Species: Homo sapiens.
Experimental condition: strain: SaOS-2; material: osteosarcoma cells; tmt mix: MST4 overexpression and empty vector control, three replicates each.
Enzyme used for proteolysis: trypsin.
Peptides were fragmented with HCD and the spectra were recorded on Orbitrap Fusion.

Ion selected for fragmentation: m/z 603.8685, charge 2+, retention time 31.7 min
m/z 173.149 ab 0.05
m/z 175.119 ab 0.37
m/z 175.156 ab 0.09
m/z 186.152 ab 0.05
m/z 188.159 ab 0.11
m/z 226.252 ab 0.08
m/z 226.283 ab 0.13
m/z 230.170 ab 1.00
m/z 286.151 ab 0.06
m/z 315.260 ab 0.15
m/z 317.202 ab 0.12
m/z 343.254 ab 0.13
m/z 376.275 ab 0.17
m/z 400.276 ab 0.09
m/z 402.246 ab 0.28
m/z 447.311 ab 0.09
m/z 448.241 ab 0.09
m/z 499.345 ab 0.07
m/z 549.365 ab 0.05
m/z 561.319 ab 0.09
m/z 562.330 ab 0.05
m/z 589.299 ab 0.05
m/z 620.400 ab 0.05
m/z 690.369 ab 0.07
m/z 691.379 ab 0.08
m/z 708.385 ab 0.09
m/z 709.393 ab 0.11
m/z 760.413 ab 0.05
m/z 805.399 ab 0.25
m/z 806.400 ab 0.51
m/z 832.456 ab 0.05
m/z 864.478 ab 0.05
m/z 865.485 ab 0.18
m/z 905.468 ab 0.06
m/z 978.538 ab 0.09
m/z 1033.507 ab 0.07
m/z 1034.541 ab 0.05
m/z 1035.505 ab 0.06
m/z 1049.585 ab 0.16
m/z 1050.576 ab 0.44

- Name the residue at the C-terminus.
  Lysine (K).

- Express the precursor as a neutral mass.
  It is 1205.722 Da, since (m/z − 1.00728) × 2 gives that value.

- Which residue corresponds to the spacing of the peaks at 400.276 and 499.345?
  Delta = 99.069; match: valine (V) (residue mass 99.068).

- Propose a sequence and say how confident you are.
  (+229.16)-IGVC(+57.02)TAK(+229.16) (confidence 0.99)

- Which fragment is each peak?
  m/z 376.275: y1
m/z 447.311: y2
m/z 708.385: y4
m/z 864.478: y6
m/z 343.254: b1
m/z 400.276: b2
m/z 499.345: b3
m/z 760.413: b5
m/z 690.369: y4-H2O
m/z 315.260: a1
m/z 230.170: cleaved tag